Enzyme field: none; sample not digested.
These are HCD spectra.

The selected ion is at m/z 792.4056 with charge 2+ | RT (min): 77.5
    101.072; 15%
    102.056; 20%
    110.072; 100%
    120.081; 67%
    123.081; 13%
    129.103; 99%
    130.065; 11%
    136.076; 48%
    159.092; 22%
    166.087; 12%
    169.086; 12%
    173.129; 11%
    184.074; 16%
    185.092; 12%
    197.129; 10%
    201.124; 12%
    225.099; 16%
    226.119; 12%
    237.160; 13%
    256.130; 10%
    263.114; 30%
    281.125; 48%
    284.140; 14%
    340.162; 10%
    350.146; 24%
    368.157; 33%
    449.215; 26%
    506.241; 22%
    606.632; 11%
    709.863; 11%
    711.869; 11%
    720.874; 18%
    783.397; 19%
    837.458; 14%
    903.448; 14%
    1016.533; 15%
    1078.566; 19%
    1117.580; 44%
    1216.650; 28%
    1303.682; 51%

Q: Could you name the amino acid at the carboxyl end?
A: F (phenylalanine).

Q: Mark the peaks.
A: 166.087 (y1); 506.241 (y4); 903.448 (y8); 1016.533 (y9); 1117.580 (y10); 1216.650 (y11); 1303.682 (y12); 720.874 (y13^2); 281.125 (b2); 368.157 (b3); 837.458 (b7); 1078.566 (b10); 709.863 (b13^2); 711.869 (y13-H2O^2); 263.114 (b2-H2O); 350.146 (b3-H2O); 449.215 (b4-H2O); 340.162 (a3); 783.397 (p-H2O^2); 173.129 (internal-VT-CO); 185.092 (internal-PS); 201.124 (internal-VT); 225.099 (internal-HS); 284.140 (internal-PW); 110.072 (H immonium); 120.081 (F immonium); 159.092 (W immonium)

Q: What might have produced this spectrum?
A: [Acetyl]-THSVTLRGPSPWGF
Assignment confidence: 99%
Could also be: none found

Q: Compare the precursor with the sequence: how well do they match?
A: Theoretical m/z = 792.4019, thus error = +4.7 ppm.

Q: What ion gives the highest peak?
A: It is H immonium at m/z 110.072: the immonium ion of histidine.